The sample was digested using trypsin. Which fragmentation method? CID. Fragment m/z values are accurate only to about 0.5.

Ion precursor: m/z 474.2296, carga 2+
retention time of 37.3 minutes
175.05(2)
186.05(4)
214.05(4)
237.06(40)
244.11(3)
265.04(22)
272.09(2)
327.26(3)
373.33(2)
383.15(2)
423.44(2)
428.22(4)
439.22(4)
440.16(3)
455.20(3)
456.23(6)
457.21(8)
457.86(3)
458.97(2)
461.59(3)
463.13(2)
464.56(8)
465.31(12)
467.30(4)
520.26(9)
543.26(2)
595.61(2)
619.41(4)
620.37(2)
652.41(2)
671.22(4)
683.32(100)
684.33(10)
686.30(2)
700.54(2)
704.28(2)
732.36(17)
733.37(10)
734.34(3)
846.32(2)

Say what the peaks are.
244.11  y2 +PK
520.26  y4 +FE
683.32  y5 +Y
265.04  b2 +TY
428.22  b3 +Y
704.28  b5 +FE
686.30  b5-18
237.06  a2
465.31  precursor-18(2+)
684.33  y5 13C

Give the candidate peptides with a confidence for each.
#1 TYYFEPK (confidence 98%)

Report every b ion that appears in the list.
b2, b3 and b5.

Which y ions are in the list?
y2, y4 and y5.